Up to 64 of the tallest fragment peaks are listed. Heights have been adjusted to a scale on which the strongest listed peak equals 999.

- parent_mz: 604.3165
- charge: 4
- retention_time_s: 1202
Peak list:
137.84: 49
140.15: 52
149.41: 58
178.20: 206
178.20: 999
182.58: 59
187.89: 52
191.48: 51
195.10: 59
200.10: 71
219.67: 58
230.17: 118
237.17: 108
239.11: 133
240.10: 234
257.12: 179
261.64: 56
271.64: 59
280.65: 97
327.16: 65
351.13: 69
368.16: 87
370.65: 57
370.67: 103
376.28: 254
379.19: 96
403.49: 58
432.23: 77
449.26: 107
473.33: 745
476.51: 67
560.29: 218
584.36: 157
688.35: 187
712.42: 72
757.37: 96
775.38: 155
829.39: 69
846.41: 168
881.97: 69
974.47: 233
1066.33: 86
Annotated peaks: {"376.28": "y1", "473.33": "y2", "237.17": "y2++", "432.23": "b2", "560.29": "b3", "688.35": "b4", "775.38": "b5", "846.41": "b6", "974.47": "b7", "584.36": "y3-NH3", "712.42": "y4-NH3", "757.37": "b5-H2O", "829.39": "b6-NH3", "200.10": "int AQ", "257.12": "int QQ", "230.17": "whole tag"}
Candidates:
* [TMT6plex]-DSQQSAQQQQQQAQQPK[TMT6plex] (prob. 0.99)
PTMs: a TMT 6/10/11-plex tag on the N-terminus and a TMT 6/10/11-plex tag on K17
Elemental formula: C93[13C]8H166N30[15N]2O36
Monoisotopic mass: 2413.2352 Da
Precursor error: +0.7 ppm
Explained intensity: 48%
Bond coverage: 8 of 16
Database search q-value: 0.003
Order taken from the database: D1-S2, Q8-Q15

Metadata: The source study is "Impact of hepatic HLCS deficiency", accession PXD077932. organism=Mus musculus. The sample: run type: fraction series; material: liver; genotype: Hlcs floxed; time: 24 h fasted; tmt mix: eGFP-injected control and iCre-injected Hlcs liver knockout; fraction: 11. Proteolysis was carried out with trypsin. Tandem mass spectra were obtained on Orbitrap Fusion Lumos by means of HCD fragmentation.